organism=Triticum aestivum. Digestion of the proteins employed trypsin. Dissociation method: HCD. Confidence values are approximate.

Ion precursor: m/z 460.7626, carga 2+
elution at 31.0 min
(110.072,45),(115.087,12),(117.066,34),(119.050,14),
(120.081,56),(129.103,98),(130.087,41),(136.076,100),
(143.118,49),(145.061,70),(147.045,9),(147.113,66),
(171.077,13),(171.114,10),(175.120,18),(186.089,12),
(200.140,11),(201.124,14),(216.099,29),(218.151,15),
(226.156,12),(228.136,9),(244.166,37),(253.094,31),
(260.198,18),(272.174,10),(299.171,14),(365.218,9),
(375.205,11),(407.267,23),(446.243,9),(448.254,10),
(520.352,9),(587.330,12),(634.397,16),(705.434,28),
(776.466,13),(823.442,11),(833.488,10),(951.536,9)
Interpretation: SGAANIFIK
Confidence: 99%
Modified residues: none | Calculated monoisotopic mass: 919.5127 Da | Precursor error: -2.2 ppm | Neutral mass: 919.511 Da
Assigned peaks:
147.113 y_1 +K
260.198 y_2 +I
407.267 y_3 +F
520.352 y_4 +I
634.397 y_5 +N
705.434 y_6 +A
776.466 y_7 +A
833.488 y_8 +G
145.061 b_2 +SG
216.099 b_3 +A
129.103 y_1-H2O
130.087 y_1-NH3
117.066 a_2
186.089 internal AN
200.140 internal NI-CO
228.136 internal NI
299.171 internal ANI
375.205 internal NIF
446.243 internal ANIF
120.081 Imm-F